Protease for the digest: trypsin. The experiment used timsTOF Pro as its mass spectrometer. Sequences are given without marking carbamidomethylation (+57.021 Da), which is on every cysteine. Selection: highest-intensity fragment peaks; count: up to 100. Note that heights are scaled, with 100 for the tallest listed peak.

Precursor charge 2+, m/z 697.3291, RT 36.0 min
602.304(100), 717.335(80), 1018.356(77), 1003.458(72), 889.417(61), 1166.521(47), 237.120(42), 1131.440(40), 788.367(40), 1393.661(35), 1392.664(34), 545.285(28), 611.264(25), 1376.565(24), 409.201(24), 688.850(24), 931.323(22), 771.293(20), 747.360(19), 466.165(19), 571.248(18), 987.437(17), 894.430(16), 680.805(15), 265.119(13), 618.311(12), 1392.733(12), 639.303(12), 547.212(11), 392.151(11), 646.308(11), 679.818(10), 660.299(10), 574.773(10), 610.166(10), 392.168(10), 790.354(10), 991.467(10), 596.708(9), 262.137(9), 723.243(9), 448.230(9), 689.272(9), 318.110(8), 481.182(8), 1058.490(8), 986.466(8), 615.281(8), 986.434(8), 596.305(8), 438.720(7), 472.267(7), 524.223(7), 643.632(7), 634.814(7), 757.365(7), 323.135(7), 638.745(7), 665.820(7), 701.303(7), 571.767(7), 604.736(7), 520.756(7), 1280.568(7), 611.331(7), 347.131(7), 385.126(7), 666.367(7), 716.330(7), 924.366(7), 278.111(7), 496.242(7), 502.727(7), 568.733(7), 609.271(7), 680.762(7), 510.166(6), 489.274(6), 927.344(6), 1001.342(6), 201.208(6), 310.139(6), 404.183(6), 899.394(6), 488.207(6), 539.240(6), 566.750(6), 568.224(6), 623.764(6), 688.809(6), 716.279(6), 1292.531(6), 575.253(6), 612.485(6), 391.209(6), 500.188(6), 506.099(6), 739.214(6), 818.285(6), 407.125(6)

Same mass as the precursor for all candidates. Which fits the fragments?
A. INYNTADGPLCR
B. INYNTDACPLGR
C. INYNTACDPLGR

INYNTADGPLCR, option A. Matched b and y ions per candidate: 9 for A, 6 for B and 6 for C.

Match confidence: near certain, 99%
Fragment assignments: y3 = 448.230, b4-NH3 = 488.207, y4 = 545.285, y10-NH3++ = 575.253, y5 = 602.304, b6-NH3 = 660.299, prec-NH3++ = 688.809, y6 = 717.335, y7 = 788.367, y8 = 889.417, y9-NH3 = 986.434, y9 = 1003.458, y10 = 1166.521, y11 = 1280.568
Likely interfering peptide: TYLSCCSDFDK (2+), giving y2 = 262.137, b2 = 265.119, y5 = 611.264, y6 = 771.293, y7 = 931.323, y8 = 1018.356, y9 = 1131.440